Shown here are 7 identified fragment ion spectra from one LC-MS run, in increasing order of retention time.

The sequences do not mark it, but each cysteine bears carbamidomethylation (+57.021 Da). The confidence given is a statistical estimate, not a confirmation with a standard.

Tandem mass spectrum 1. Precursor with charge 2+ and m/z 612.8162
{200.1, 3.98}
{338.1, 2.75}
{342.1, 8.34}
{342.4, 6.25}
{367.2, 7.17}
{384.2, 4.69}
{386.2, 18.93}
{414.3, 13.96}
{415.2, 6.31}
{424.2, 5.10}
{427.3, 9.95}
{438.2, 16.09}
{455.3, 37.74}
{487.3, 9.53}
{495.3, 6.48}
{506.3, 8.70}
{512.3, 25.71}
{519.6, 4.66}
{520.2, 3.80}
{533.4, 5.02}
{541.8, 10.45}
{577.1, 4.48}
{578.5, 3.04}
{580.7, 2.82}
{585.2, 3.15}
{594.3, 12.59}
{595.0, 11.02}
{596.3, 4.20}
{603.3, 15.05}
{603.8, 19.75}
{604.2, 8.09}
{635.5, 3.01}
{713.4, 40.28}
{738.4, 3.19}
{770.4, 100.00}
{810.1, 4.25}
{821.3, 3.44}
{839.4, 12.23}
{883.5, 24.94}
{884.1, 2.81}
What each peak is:
y3 386.2
y4 487.3
y6 713.4
y7 770.4
y8 883.5
y9 2+ 506.3
y10 2+ 541.8
b4 342.1
b5 455.3
b6 512.3
b8 738.4
b9 839.4
b5-NH3 438.2
b6-NH3 495.3
a5 427.3
precursor-H2O 2+ 603.8
What it could be:
1) AAAQIGPETPNR (prob. 0.99)
Error: -6.5 ppm | Backbone bonds with an ion: 7 of 11

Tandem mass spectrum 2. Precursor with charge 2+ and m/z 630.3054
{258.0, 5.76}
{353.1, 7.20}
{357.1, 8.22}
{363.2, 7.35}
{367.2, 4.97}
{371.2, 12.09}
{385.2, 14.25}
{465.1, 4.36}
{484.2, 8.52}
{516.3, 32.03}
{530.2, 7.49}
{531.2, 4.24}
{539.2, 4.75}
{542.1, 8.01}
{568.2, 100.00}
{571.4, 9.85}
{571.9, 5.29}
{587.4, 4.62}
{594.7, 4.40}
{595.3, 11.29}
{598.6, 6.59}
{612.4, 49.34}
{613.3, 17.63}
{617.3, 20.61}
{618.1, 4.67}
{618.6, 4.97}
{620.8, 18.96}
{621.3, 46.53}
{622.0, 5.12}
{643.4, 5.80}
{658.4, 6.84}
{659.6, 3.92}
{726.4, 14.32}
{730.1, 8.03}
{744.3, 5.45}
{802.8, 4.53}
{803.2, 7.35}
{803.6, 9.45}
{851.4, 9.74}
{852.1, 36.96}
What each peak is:
y4 516.3
y5 617.3
y6 730.1
b5 530.2
b6 643.4
b7 744.3
b7-H2O 726.4
precursor-H2O 2+ 621.3
What it could be:
1) VAETELTPDER (prob. 0.90)
Error: -6.2 ppm | Backbone bonds with an ion: 3 of 10

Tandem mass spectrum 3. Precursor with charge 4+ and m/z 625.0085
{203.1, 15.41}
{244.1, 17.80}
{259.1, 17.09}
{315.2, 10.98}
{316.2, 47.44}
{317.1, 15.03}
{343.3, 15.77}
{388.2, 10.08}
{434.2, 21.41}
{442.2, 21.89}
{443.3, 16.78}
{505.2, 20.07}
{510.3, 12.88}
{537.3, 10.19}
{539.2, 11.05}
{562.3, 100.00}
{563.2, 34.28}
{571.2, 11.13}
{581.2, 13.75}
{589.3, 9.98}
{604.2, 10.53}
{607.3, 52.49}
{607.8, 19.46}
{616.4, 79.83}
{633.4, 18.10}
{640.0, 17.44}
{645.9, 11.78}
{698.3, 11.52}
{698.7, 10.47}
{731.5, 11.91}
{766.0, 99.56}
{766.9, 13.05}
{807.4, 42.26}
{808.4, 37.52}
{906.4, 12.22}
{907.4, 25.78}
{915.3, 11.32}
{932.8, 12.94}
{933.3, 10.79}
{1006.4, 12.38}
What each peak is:
y3 434.2
y4 505.2
y5 562.3
y19 3+ 698.7
y21 3+ 766.0
b2 203.1
b17 2+ 932.8
b11-H2O 2+ 589.3
y15 3+ or a5 537.3
y5 13C 563.2
What it could be:
1) SDSDCAHDPPLSHGVCEAGACVR (prob. 0.90)
Error: -6.7 ppm | Backbone bonds with an ion: 6 of 22

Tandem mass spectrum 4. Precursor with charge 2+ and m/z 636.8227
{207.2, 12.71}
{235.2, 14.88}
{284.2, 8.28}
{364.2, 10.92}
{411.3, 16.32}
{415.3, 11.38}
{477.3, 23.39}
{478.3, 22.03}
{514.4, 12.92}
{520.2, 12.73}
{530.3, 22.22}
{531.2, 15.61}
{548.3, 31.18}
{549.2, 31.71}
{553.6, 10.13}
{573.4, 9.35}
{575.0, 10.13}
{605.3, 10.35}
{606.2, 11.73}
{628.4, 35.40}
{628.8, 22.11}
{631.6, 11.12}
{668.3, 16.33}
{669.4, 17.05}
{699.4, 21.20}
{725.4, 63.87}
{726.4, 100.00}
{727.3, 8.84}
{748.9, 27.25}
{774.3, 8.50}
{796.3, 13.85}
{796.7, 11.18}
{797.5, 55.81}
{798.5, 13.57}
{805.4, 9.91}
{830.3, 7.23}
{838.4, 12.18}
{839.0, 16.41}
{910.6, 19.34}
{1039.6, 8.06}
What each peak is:
y3 411.3
y6 668.3
y7 725.4
y8 796.3
b2 235.2
b3 364.2
b4 477.3
b5 548.3
b6 605.3
b5-H2O 530.3
a2 207.2
a5 or y10 2+ 520.2
What it could be:
1) FSELAGGTVTYK (prob. 0.99)
Error: -7.0 ppm | Backbone bonds with an ion: 6 of 11

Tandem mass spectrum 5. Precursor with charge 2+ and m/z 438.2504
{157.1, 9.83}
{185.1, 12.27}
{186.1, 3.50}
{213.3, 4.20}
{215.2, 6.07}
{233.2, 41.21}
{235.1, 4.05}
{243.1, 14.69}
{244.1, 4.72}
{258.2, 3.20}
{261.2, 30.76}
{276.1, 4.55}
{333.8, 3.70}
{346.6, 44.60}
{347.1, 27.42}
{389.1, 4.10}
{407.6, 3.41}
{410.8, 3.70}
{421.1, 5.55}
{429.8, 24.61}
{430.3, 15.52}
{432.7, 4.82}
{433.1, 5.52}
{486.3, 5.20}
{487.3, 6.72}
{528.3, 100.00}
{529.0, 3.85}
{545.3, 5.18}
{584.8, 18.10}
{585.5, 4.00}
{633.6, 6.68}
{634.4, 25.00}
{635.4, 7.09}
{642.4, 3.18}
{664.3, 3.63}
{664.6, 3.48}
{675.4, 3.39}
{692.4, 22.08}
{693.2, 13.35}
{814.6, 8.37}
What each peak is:
y2 276.1
y3 389.1
y4 486.3
y5 633.6
b2 243.1
b4 487.3
y1-H2O 157.1
y2-H2O 258.2
a2 215.2
What it could be:
1) IEFPITR (prob. 0.90)
Error: -5.7 ppm | Backbone bonds with an ion: 4 of 6

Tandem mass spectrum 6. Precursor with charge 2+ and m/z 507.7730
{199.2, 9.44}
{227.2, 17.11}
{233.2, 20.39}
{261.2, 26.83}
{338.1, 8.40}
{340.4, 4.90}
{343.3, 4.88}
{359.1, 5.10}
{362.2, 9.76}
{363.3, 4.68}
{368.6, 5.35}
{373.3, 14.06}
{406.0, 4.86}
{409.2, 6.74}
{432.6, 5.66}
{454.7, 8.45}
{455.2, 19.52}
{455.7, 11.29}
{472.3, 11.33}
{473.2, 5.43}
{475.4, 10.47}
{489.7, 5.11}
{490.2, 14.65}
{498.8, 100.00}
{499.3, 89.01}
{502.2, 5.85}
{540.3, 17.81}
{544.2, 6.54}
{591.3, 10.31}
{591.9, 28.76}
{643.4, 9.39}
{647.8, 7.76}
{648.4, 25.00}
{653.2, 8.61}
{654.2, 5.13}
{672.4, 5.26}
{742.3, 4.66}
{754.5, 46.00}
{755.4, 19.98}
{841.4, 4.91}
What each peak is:
y2 338.1
y3 409.2
y4 540.3
y5 653.2
y6 754.5
b2 261.2
b3 362.2
b4 475.4
a2 233.2
precursor-H2O 2+ 498.8
y6 13C 755.4
What it could be:
1) LFTIMAYR (prob. 0.99)
Error: -5.3 ppm | Backbone bonds with an ion: 5 of 7

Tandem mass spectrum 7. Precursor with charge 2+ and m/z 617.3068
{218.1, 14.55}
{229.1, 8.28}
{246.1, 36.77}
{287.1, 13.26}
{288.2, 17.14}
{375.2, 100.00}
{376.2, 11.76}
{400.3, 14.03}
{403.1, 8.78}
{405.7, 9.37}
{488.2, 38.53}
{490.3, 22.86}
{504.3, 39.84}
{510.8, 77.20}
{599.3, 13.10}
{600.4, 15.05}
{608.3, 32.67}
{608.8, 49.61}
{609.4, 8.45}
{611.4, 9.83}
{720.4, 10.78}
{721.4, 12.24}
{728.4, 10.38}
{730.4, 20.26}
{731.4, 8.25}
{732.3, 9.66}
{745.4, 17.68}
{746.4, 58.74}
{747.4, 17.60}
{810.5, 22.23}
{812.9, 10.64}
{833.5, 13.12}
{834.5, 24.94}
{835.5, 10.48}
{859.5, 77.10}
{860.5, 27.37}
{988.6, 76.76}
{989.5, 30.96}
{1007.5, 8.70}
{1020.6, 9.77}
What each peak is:
y2 288.2
y3 375.2
y4 504.3
y6 746.4
y7 859.5
y8 988.6
b2 246.1
b4 488.2
b6 730.4
y5-NH3 600.4
y6-H2O 728.4
b2-NH3 229.1
b5-H2O 599.3
a2 218.1
precursor-H2O 2+ 608.8
y3 13C 376.2
b6 13C 731.4
y6 13C 747.4
y7 13C 860.5
y8 13C 989.5
What it could be:
1) NMELELESLR (prob. 0.99)
Error: -6.5 ppm | Backbone bonds with an ion: 6 of 9

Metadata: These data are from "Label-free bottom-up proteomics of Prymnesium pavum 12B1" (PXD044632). The sample was prepared from Prymnesium parvum. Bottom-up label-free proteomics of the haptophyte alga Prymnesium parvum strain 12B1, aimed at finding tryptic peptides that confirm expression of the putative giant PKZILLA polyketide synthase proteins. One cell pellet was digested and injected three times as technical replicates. Lyophilized cells lysed in urea/SDS buffer, sonicated, reduced (DTT), alkylated (IAA), trypsin digested; nanoLC C18 (150 mm) 183-min gradient, Orbitrap Fusion positive mode, data-dependent HCD with ion-trap MS2. Sample conditions: strain: 12B1; material: lyophilized cell pellet; extract: tryptic peptides (urea/SDS lysate). Protease: trypsin. Measured on Orbitrap Fusion (CID). Fragments were measured at unit resolution, so match them within 0.5 m/z.